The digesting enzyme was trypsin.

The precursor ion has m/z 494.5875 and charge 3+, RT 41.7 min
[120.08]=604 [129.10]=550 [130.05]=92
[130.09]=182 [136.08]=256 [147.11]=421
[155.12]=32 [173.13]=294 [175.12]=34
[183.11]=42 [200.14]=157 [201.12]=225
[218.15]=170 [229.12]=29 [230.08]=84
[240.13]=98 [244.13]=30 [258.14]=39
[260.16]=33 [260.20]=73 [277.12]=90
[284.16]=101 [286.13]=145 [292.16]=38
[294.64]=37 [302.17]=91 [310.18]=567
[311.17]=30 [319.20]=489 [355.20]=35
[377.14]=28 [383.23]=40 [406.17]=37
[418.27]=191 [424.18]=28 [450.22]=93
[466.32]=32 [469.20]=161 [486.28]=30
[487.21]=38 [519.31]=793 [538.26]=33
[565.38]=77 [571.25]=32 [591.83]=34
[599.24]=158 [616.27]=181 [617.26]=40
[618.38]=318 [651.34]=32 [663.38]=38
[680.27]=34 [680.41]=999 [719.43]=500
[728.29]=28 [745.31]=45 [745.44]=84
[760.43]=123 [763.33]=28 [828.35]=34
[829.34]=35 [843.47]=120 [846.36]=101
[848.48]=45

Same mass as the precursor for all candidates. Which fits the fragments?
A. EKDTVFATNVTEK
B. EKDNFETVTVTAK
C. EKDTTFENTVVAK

(B)
Matches (b and y ions) = 2 for A, 12 for B and 4 for C.

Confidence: 99%
Peak annotations: 519.31 is y(5), 120.08 is Imm-F, 129.10 is y(1)-H2O, 719.43 is y(7), 319.20 is y(3), 147.11 is y(1), 618.38 is y(6), 201.12 is y(2)-NH3, 418.27 is y(4), 130.09 is y(1)-NH3, 616.27 is b(5)-H2O, 218.15 is y(2), 469.20 is b(4)-H2O, 200.14 is y(2)-H2O, 846.36 is b(7)-H2O, 240.13 is b(2)-H2O, 302.17 is y(3)-NH3, 230.08 is internal DN, 745.31 is b(6)-H2O, 848.48 is y(8), 258.14 is b(2), 487.21 is b(4), 260.16 is y(5) 2+, 244.13 is internal KD, 377.14 is internal DNF, 763.33 is b(6)